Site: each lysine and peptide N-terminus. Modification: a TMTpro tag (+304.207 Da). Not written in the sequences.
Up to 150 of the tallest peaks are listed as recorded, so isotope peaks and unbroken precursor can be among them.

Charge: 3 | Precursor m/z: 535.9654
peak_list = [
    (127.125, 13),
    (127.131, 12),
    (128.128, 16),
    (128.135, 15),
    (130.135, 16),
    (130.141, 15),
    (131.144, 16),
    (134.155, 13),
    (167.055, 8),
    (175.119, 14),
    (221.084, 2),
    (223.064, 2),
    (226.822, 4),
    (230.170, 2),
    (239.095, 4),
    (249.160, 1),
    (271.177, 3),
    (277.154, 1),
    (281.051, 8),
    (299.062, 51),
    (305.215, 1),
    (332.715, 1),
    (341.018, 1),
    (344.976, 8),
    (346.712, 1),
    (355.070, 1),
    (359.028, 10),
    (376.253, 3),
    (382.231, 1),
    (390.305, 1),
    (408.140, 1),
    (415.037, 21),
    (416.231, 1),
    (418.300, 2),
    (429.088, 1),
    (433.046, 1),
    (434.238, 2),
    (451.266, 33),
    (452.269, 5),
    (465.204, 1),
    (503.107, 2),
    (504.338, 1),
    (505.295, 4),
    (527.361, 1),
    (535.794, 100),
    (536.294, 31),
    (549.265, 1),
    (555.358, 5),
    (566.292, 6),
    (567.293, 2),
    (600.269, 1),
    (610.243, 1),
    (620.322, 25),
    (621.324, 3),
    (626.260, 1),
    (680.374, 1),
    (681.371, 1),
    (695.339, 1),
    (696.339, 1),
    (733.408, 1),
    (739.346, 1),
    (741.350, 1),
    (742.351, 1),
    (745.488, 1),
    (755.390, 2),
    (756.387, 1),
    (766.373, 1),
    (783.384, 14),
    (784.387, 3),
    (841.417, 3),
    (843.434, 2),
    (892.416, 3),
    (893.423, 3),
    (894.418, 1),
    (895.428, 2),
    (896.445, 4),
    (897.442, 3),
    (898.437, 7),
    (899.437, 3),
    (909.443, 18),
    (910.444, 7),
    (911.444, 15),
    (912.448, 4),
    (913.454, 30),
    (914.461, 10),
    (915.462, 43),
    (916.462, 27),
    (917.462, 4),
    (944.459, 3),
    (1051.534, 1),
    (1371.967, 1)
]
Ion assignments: y1 = 175.119, y6 = 680.374, y7 = 843.434, y9 = 1051.534, b1 = 418.300, b2 = 555.358, b3^2 = 346.712, b4^2 = 382.231, a1 = 390.305, a2 = 527.361, whole tag = 305.215, reporter = 127.125, reporter = 127.131, reporter = 128.128, reporter = 128.135, reporter = 130.135, reporter = 130.141, reporter = 131.144, reporter = 134.155, y6 M+1 = 681.371
Possible peptides:
1. IHHAYLFSGTR	90%
PTMs: only the fixed ones; Calculated mass: 1604.8748 Da; Error: -0.3 ppm; Intensity explained: 21%; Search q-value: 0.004; Precursor neutral mass: 1604.874 Da

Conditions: The digestion used trypsin. MS used: Orbitrap Fusion Lumos.